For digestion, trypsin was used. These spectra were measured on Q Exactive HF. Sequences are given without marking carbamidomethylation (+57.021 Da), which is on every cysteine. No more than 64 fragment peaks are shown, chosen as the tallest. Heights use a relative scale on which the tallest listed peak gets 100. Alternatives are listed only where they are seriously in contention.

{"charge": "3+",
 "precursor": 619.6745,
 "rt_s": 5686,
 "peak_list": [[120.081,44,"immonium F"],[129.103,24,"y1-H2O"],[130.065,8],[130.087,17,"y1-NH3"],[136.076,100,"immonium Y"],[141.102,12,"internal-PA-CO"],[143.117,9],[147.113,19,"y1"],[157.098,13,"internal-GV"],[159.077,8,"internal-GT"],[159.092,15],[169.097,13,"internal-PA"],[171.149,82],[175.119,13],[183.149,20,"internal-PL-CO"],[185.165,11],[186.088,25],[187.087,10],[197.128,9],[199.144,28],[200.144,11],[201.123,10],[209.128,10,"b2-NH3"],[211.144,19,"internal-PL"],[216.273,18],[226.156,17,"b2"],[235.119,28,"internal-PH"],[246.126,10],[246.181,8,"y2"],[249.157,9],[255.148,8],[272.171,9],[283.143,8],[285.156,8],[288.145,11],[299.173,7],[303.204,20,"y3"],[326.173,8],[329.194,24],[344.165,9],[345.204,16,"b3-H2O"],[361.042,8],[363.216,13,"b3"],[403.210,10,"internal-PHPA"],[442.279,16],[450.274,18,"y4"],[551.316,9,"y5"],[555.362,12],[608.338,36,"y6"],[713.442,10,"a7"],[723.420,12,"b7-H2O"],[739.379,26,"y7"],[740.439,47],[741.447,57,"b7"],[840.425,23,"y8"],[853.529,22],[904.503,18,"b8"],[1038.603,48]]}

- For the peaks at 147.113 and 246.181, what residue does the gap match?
  For a gap of 99.068, the match is valine (V), with residue mass 99.068.

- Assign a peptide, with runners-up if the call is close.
  KPHPAPLYLTMGTFGVK (0.99)
Apparently also in the isolation window: VVGQLGQILGPR, 2+, precursor 618.87. Ions: y1 175.119, b2 199.144, y2 272.171, y3 329.194, y4 442.279, y5 555.362, y7 740.439, y8 853.529, y10 1038.603